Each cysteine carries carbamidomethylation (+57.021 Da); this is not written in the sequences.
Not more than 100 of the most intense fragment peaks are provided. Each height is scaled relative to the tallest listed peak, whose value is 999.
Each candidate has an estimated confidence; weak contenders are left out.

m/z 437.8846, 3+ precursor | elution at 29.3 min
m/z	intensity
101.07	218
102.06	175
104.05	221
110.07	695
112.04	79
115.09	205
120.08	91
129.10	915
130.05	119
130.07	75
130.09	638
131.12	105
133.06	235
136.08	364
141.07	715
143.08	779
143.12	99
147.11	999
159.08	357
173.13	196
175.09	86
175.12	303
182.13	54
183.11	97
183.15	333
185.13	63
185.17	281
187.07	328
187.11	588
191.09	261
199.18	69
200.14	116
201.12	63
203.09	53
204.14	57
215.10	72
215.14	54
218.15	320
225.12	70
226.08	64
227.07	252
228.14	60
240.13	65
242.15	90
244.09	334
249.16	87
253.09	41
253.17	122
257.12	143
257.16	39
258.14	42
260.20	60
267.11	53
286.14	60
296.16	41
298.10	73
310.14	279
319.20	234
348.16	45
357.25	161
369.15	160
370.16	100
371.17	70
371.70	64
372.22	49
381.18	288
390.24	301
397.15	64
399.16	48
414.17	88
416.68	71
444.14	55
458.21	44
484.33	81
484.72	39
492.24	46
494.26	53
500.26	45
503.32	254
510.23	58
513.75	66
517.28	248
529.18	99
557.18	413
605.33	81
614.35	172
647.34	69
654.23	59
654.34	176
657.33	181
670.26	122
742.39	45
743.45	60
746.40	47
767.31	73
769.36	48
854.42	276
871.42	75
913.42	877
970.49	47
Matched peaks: imm(H) (110.07); y1-H2O (129.10); y1-NH3 (130.09); y1 (147.11); a2 (159.08); b2 (187.07); a3 (258.14); y2 (260.20); b3 (286.14); y3 (357.25); internal CPI (371.17); internal GSDH (397.15); y9++ (513.75); y4 (517.28); y5 (654.34); y6 (769.36); y8 (913.42)
Rank 1: ADVLGSDHCPIK
Est. probability: 99%
Elemental formula: C55H90N16O19S
Calculated monoisotopic mass: 1310.6289 Da
Mass error: +2.3 ppm
Bond coverage: 9 of 11
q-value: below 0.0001
Neutral mass: 1310.632 Da

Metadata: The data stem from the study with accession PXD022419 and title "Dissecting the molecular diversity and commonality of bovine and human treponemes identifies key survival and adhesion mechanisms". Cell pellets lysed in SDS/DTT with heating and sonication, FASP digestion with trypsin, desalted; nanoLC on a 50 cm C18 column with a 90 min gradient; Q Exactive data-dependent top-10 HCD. Protein cleavage by trypsin. For these measurements the instrument was Q Exactive.